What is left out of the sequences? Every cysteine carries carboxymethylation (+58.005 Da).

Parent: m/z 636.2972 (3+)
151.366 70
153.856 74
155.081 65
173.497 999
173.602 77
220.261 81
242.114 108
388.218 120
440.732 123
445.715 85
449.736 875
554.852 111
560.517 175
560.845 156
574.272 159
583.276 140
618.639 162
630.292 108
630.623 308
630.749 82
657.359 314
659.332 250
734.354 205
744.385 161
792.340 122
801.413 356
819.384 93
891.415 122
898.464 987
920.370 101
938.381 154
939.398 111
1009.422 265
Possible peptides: {"DGPP[Oxidation]GPP[Oxidation]GSSGAPGSP[Oxidation]GVSGPK": "35%"}
Assigned peaks: [(388.22, "y4+"), (657.36, "y7+"), (744.39, "y8+"), (801.41, "y9+"), (898.46, "y10+"), (449.74, "y10++"), (734.35, "y17++"), (819.38, "y19++"), (938.38, "b11+"), (1009.42, "b12+"), (440.73, "y10-H2O++"), (920.37, "b11-H2O+"), (242.11, "a3+"), (630.29, "precursor-H2O+++"), (630.62, "precursor-NH3+++"), (155.08, "int(GP)")]

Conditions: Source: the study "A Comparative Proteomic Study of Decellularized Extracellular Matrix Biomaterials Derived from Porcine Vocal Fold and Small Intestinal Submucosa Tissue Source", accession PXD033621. Sample from Sus scrofa. Experimental condition: material: vocal fold; treatment: native (not decellularized). The protease here was trypsin. The mass spectrometer was Orbitrap Fusion.